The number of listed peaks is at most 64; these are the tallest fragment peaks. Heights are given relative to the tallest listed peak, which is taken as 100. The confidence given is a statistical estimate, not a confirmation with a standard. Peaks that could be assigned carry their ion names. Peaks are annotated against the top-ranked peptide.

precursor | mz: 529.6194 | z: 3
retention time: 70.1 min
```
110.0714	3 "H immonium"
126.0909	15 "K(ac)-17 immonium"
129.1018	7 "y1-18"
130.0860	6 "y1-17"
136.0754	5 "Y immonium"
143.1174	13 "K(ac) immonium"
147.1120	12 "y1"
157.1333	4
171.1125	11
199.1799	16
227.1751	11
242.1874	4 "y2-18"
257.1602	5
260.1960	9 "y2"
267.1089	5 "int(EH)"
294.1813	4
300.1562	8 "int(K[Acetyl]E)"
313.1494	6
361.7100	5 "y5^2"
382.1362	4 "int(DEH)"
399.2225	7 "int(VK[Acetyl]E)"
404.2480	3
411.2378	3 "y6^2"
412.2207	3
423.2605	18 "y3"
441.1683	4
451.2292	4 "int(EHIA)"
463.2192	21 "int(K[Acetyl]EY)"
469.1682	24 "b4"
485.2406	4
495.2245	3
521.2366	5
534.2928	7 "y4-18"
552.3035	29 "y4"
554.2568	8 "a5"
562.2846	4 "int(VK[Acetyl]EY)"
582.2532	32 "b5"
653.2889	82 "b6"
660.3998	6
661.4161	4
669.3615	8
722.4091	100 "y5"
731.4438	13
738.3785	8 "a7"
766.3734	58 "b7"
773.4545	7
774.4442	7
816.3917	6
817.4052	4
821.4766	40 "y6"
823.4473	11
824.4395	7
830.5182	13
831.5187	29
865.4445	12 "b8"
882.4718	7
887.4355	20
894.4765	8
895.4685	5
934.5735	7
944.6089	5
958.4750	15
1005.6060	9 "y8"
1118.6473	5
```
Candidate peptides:
1. SDEHIALVK[Acetyl]EYLK (0.90)
Modifications: acetylation on K9 | Calculated mass: 1585.8352 Da | Share of listed intensity explained: 68% | Cleavages seen: 9 of 12 | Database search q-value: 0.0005 | From protein: Aconitate hydratase A (acnA, P63433) | Measured neutral mass: 1585.836 Da

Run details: The sample material stems from Staphylococcus aureus. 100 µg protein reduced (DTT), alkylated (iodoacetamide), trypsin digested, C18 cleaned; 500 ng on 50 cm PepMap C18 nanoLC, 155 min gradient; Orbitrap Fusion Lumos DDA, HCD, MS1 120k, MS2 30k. Enzyme used for proteolysis: trypsin. Spectrometer: Orbitrap Fusion Lumos.